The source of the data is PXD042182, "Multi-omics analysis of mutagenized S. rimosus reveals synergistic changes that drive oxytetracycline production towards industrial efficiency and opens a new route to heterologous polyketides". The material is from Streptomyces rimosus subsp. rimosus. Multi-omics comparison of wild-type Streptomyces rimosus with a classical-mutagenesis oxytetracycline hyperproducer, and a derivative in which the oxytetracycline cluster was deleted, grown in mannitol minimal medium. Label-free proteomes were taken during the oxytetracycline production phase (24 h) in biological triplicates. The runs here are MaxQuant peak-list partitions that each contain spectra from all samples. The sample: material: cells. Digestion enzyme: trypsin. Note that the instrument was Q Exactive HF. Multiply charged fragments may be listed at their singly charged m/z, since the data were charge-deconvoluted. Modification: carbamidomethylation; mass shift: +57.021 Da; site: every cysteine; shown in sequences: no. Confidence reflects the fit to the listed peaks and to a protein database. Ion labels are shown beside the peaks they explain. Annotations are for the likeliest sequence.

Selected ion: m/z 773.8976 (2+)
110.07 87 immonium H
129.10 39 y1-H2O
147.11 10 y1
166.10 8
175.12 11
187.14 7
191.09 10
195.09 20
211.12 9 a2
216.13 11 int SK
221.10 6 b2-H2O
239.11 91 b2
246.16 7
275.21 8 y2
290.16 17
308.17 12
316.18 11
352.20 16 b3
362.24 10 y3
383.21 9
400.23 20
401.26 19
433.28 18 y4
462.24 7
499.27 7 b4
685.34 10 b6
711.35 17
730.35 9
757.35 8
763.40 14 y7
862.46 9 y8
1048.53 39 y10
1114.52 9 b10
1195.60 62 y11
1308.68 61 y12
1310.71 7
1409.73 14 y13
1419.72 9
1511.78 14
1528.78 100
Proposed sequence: HTIFGEVTNDASKK
How sure: secure
Modifications: none
Elemental formula: C67H107N19O23
Theoretical neutral mass: 1545.7787 Da
Precursor mass error: +1.2 ppm
Share of listed intensity explained: 62%
Bonds covered: 10 of 13
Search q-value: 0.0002
Order not fixed by the main ion series: G5-E6, T8-D10